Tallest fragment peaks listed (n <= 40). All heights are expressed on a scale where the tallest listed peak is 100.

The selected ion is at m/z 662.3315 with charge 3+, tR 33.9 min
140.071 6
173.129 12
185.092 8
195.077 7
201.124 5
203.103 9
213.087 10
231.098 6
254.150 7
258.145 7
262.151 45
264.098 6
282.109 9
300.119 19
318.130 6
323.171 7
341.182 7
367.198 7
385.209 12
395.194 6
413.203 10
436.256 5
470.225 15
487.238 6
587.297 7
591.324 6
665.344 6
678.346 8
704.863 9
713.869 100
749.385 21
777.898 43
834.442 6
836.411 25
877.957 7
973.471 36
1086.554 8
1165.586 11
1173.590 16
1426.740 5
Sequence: ETSIGAPGVSIHSATSLDSR (0.90)
Modifications: none | Formula: C82H137N25O32 | Theoretical neutral mass: 1983.9861 Da | Precursor mass error: -6.8 ppm | Bond coverage: 13 of 19 | Protein: Mevalonate kinase (MVK, Q03426) | Protein positions: 369-388 | Precursor neutral mass: 1983.973 Da
Peaks accounted for:
140.071 6 ?
173.129 12 int. SI-CO
185.092 8 ?
195.077 7 ?
201.124 5 int. SI
203.103 9 a2
213.087 10 b2-H2O
231.098 6 b2
254.150 7 int. PGV
258.145 7 int. SIG
262.151 45 y2
264.098 6 ?
282.109 9 ?
300.119 19 b3-H2O
318.130 6 b3
323.171 7 ?
341.182 7 int. PGVS
367.198 7 ?
385.209 12 ?
395.194 6 ?
413.203 10 b4-H2O
436.256 5 ?
470.225 15 b5-H2O
487.238 6 y9++
587.297 7 y11++
591.324 6 int. PGVSIH
665.344 6 y13++
678.346 8 y6
704.863 9 b15++
713.869 100 y14++
749.385 21 y7
777.898 43 y16++
834.442 6 y17++
836.411 25 y8
877.957 7 y18++
973.471 36 y9
1086.554 8 y10
1165.586 11 ?
1173.590 16 y11
1426.740 5 y14

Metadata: The sample derives from Homo sapiens. Fragmentation was done with HCD.